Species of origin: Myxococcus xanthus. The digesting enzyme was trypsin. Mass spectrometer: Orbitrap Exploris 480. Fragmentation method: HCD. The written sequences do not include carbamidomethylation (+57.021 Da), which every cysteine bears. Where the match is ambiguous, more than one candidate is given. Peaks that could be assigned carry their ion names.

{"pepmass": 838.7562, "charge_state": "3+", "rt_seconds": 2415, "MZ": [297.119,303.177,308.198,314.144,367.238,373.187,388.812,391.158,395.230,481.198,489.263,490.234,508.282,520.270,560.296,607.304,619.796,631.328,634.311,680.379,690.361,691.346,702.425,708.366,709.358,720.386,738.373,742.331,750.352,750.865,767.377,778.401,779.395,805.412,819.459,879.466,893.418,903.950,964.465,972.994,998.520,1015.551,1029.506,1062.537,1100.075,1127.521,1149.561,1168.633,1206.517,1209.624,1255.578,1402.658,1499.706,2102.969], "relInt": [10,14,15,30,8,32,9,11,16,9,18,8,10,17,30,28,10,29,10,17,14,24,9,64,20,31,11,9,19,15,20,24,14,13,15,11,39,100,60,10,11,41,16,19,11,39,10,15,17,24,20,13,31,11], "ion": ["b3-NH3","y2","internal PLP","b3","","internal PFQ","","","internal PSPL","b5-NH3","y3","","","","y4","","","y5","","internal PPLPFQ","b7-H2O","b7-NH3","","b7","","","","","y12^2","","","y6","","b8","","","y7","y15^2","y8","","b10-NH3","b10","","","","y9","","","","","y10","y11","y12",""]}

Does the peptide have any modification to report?
No, nothing to report.

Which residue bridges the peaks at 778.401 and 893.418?
The gap is 115.017, which matches aspartate (D), residue mass 115.027.

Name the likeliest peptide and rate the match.
* QGQPSPLPPLPFQYADFAAWQR, probability 0.99

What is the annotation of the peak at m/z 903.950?
The ion observed at m/z 903.950 is y15^2. It represents the last 15 residues (PPLPFQYADFAAWQR), charge 2+.

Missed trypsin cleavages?
None were missed.